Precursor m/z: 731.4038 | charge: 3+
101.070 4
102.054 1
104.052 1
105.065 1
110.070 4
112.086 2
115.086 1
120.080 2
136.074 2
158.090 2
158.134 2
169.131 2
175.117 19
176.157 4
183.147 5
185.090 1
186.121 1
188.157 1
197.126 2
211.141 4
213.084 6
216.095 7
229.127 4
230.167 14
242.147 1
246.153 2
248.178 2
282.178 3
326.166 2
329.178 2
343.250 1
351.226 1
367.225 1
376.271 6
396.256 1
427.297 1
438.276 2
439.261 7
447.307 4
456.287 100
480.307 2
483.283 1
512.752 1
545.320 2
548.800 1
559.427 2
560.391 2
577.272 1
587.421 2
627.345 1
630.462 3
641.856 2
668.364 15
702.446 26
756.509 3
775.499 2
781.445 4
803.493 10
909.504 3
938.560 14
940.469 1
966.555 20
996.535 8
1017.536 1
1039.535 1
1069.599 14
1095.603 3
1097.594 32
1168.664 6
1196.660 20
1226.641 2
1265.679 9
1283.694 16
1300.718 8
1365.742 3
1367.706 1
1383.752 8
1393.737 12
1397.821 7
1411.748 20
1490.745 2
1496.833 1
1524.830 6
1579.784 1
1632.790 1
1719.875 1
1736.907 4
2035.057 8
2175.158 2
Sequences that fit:
- (tmt)-K(tmt)DTYMVSQLPDPLAR, 0.99
PTMs: a TMT 6/10/11-plex tag on the N-terminus and a TMT 6/10/11-plex tag on K1
Chemical formula: C92[13C]8H164N22[15N]2O28S
Theoretical neutral mass: 2191.2077 Da
Precursor mass error: -8.2 ppm
Explained intensity: 82%
Bonds covered: 12 of 14
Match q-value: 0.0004
Protein: JmjC domain-containing protein (NEMVEDRAFT_v1g244906, A7SFI3)
Order not fixed by the main ion series: P10-D11, P12-L13
Fragment ions: 175.117 y1, 246.153 y2, 456.287 y4, 668.364 y6, 781.445 y7, 909.504 y8, 996.535 y9, 1095.603 y10, 1226.641 y11, 1490.745 y13, 587.421 b1, 702.446 b2, 803.493 b3, 966.555 b4, 1097.594 b5, 1196.660 b6, 1283.694 b7, 1411.748 b8, 1524.830 b9, 1736.907 b11, 158.090 y1-NH3, 229.127 y2-NH3, 438.276 y4-H2O, 439.261 y4-NH3, 1265.679 b7-H2O, 1393.737 b8-H2O, 1719.875 b11-NH3, 559.427 a1, 775.499 a3, 938.560 a4, 1069.599 a5, 1168.664 a6, 1383.752 a8, 1496.833 a9, 183.147 int LP-CO, 185.090 int PD-CO, 211.141 int LP, 213.084 int PD, 216.095 int SQ, 242.147 int QL, 282.178 int PLA, 326.166 int LPD, 329.178 int SQL, 101.070 imm. Q, 104.052 imm. M, 112.086 imm. R-NH3, 136.074 imm. Y, 230.167 intact tag

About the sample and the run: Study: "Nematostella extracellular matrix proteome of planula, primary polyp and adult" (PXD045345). The sample was sourced from Nematostella vectensis. Sample conditions: material: decellularized mesoglea (extracellular matrix). The protease used was trypsin. The experiment used Q Exactive as its mass spectrometer.